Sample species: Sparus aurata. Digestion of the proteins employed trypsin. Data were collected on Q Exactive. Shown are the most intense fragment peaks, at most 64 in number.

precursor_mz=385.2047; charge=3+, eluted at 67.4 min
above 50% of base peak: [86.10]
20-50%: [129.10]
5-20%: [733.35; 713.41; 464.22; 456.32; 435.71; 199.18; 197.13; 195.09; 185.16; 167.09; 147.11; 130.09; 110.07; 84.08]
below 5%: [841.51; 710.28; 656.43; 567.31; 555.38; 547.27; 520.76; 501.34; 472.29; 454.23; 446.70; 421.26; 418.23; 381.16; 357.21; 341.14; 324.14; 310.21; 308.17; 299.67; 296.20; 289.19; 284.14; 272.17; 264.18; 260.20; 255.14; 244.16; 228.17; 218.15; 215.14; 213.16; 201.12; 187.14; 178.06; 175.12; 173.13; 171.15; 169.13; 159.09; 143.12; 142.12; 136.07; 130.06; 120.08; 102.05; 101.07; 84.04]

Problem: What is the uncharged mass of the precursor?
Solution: M = (m/z − 1.00728) × 3 = 1152.592 Da.

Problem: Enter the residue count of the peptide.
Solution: Its length is 10 residues.

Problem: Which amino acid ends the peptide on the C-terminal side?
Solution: K = lysine.

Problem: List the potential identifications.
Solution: LLGHWEEAAK
Probability: 0.99

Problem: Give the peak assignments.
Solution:
86.10  immonium L/I
129.10  y1-H2O
84.08  immonium K-NH3
147.11  y1
110.07  immonium H
195.09  internal-GH
130.09  y1-NH3
733.35  y6
435.71  y7^2
199.18  a2
464.22  y8^2
167.09  internal-GH-CO
308.17  internal-LGH
218.15  y2
520.76  y9^2
547.27  y5
289.19  y3
159.09  immonium W
421.26  b4
84.04  immonium E-H2O
418.23  y4
381.16  internal-GHW
201.12  y2-NH3
102.05  immonium E
324.14  internal-HW

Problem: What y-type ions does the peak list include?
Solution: y1, y2, y3, y4, y5, y6, y7, y8 and y9.

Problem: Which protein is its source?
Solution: ST13 Hsp70 interacting protein (st13, A0A671VZD4), residues 200 to 209.

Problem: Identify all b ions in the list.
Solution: b4.

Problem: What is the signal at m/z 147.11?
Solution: You are looking at y1 at m/z 147.11, which corresponds to the last residue (K), charge 1+.